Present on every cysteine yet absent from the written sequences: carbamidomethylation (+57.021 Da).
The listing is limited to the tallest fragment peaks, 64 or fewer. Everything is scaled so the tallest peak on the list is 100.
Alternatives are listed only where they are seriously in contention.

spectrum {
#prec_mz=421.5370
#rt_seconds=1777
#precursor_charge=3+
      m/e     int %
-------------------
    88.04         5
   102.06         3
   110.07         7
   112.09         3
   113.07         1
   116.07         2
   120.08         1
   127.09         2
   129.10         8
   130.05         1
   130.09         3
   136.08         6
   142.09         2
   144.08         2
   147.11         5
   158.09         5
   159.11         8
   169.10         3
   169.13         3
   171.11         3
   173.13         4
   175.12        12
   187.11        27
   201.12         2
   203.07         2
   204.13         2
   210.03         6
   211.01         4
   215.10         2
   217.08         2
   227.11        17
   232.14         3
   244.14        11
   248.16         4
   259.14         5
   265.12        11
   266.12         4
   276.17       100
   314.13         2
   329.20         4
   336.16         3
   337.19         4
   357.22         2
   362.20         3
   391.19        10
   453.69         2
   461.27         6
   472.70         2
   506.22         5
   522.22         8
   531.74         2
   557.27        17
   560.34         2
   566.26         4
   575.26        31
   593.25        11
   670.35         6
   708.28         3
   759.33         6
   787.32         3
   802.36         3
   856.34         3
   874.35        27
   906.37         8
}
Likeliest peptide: ISRPTDSDDTR (firm)
Modified residues: none
Formula: C49H83N17O22
Calculated mass: 1261.5899 Da
Precursor error: -0.5 ppm
Bond coverage: 9 of 10
Protein match: Heterogeneous nuclear ribonucleoprotein L (hnrnpl, Q7ZW09)
Position in protein: 118-128
Precursor neutral mass: 1261.589 Da
Stretches of unproven order: P4-T5
Peaks accounted for: y1 = 175.12, y2 = 276.17, y3 = 391.19, y4 = 506.22, y5 = 593.25, y6 = 708.28, y8 = 906.37, y8^2 = 453.69, y9^2 = 531.74, y10^2 = 575.26, b2 = 201.12, b3 = 357.22, b6 = 670.35, y1-NH3 = 158.09, y2-NH3 = 259.14, y10-H2O^2 = 566.26, a2 = 173.13, internal DS = 203.07, internal TD = 217.08, internal SR = 244.14, internal PTD = 314.13, immonium D = 88.04, immonium R-NH3 = 112.09

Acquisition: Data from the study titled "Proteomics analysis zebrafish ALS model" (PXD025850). The sample is from Danio rerio. Larvae lysed, TCA/acetone precipitation, urea, DTT reduction, iodoacetamide alkylation, trypsin digestion, C18 ZipTip cleanup; Easy-nLC II nanoLC on C18 column coupled to Q Exactive, data-dependent top17, 140 min gradient. Experimental condition: material: whole larvae; time: 6 days post fertilization. Proteolysis: trypsin. The measurements were made on Q Exactive.